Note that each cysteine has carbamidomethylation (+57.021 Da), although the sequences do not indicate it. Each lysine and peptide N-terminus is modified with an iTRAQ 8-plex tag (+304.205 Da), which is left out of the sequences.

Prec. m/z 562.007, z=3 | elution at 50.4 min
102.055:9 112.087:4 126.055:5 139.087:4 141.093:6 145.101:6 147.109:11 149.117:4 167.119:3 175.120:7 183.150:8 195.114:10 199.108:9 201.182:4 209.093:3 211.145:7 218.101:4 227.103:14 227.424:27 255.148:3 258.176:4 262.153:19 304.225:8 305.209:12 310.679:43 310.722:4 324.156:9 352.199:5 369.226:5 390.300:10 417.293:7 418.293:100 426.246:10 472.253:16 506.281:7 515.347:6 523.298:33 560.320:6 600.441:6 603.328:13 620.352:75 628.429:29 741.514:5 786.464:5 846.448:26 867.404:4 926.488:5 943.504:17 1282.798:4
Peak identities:
418.293: b1
620.352: y6
310.679: y6(2+)
523.298: y5
628.429: b3
846.448: y8
262.153: y5(2+)
943.504: y9
472.253: y9(2+)
227.103: PE internal
603.328: y6-17
390.300: a1
426.246: y4
195.114: PP internal
199.108: PE-28 internal
102.055: imm(E)
324.156: PPE internal
183.150: PL-28 internal
506.281: y5-17
211.145: PL internal
175.120: y1
515.347: b2
600.441: a3
352.199: y3-17
741.514: b4
369.226: y3
926.488: y9-17
112.087: imm(R-17)
209.093: PE-18 internal
167.119: PP-28 internal
255.148: y2-17
Peptide matches:
1. LPLLPPEPPGPPR	99%
Modifications: only the fixed ones | Formula: C73[13C]7H130N19[15N]O19 | Intensity explained: 80% | Bonds covered: 10 of 12 | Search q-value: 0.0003 | Taxon: Capra hircus | Residues whose order the peaks leave open: P6-E7

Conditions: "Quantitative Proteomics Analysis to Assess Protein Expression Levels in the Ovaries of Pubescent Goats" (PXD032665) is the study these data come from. Source organism: Capra hircus. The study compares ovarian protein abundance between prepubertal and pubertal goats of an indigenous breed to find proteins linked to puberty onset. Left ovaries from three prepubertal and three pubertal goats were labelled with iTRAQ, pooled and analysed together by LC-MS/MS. Conditions of this sample: strain: Anhui white goat; material: ovary; itraq mix: prepubertal and pubertal ovaries. The peptides result from digestion with trypsin. The instrument in this experiment was Q Exactive HF.